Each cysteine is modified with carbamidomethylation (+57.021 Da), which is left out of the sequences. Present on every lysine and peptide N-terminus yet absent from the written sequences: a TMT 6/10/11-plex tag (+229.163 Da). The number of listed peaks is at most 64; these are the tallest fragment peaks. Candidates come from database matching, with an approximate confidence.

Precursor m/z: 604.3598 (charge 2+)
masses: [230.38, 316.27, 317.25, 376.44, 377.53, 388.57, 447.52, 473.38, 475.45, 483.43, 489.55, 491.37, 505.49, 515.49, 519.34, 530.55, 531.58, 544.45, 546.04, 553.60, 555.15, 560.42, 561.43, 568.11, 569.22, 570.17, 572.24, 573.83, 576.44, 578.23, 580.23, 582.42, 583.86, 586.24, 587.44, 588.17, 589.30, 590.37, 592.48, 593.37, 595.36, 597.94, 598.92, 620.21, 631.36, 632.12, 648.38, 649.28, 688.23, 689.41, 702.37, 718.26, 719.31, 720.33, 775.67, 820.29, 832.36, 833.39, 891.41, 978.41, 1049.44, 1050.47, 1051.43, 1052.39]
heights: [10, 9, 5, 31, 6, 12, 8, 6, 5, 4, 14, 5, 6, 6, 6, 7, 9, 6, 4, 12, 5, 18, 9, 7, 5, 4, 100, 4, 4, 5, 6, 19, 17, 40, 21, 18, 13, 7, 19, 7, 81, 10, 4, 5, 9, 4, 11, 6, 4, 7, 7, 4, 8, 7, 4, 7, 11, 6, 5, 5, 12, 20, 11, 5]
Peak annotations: {"y1": 376.44, "y2": 489.55, "y3": 560.42, "y4": 689.41, "b2": 388.57, "b3": 519.34, "b4": 648.38, "b5": 719.31, "b6": 832.36, "a3": 491.37, "precursor-H2O 2+": 595.36, "y1 iso1": 377.53, "y3 iso1": 561.43, "b4 iso1": 649.28, "b6 iso1": 833.39}
Sequence: SAMEALK (98%)
Mods: only the fixed ones; Intensity explained: 31%; Bonds covered: 5 of 6; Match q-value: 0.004; Protein: GDNF family receptor alpha-1 (Gfra1, P97785); Neutral mass: 1206.705 Da; Residues the ladder does not order: S1-A2

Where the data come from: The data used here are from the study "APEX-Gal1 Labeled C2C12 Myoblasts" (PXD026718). Sample from Mus musculus. Sample details: strain: C2C12; material: myoblast cells; treatment: APEX-galectin-1 proximity labeling; extract: streptavidin enrichment of biotinylated proteins. Protein cleavage by trypsin. Tandem mass spectra were obtained on Orbitrap Fusion by means of CID fragmentation. Expect fragment mass errors of up to 0.5 m/z.